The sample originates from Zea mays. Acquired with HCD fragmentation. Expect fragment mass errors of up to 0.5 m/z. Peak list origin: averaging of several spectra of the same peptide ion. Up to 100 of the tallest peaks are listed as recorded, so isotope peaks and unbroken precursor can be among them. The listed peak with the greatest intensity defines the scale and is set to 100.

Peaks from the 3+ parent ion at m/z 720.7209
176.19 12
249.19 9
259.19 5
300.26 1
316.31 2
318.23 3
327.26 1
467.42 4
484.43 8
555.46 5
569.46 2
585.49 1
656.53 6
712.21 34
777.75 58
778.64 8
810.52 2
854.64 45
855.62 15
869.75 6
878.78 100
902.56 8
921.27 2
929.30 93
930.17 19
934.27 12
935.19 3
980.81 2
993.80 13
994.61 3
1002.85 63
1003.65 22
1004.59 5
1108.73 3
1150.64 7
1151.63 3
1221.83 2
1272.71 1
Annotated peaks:
m/z 484.43: y4
m/z 555.46: y5 +A
m/z 656.53: y6 +T
m/z 854.64: y8 +PT
m/z 712.21: y13²⁺
m/z 777.75: y14²⁺ +M
m/z 878.78: y16²⁺ +SD
m/z 929.30: y17²⁺ +T
m/z 1002.85: y18²⁺ +F
m/z 467.42: y4-NH3
m/z 1108.73: y10-NH3
m/z 869.75: y16-H2O²⁺
m/z 993.80: b19²⁺ or y18-H2O²⁺
m/z 855.62: y8 iso1
Top hit: GVFTSDMALIRDPTTAPIVR (99%)
Calculated mass: 2159.1409 Da
Stretches of unproven order: G1-V2, S5-D6, A8-D12, P13-T14, P17-R20